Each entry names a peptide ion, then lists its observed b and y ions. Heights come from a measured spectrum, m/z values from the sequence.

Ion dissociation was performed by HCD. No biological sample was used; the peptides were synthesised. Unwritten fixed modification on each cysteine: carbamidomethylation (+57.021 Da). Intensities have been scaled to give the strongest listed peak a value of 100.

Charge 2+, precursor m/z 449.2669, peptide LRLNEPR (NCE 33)
[175.119,23] y1
[270.192,5] b2
[272.172,100] y2
[392.725,2] y6++
[401.214,1] y3
[497.319,10] b4
[515.257,7] y4
[626.362,61] b5
[628.341,20] y5

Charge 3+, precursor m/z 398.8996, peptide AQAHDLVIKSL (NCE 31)
[110.071,37] imm. H
[132.102,26] y1
[200.103,37] b2
[204.603,2] b4++
[219.134,77] y2
[262.117,12] b5++
[280.194,4] y5++
[347.229,100] y3
[408.199,6] b4
[460.313,62] y4
[462.779,37] y8++
[498.298,26] y9++
[523.226,41] b5
[559.381,21] y5
[562.327,5] y10++
[636.310,40] b6
[672.465,9] y6
[735.378,11] b7
[787.492,15] y7
[848.462,4] b8
[924.551,3] y8

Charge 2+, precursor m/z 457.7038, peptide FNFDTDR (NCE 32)
[175.119,35] y1
[262.119,37] b2
[290.146,6] y2
[391.194,69] y3
[506.221,47] y4
[653.289,100] y5
[767.332,49] y6

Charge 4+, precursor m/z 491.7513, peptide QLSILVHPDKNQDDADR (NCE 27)
[175.119,8] y1
[242.150,4] b2
[361.183,8] y3
[391.843,7] y10+++
[417.173,1] y7++
[437.529,35] y11+++
[470.552,15] y12+++
[476.210,12] y4
[481.220,6] y8++
[508.246,80] y13+++
[538.734,4] y9++
[545.941,21] y14+++
[574.952,65] y15+++
[587.260,100] y10++
[591.237,9] y5
[612.646,3] y16+++
[655.790,28] y11++
[705.324,12] y12++
[719.295,4] y6
[761.866,18] y13++
[833.338,4] y7
[961.433,2] y8
[1076.460,2] y9
[1173.513,4] y10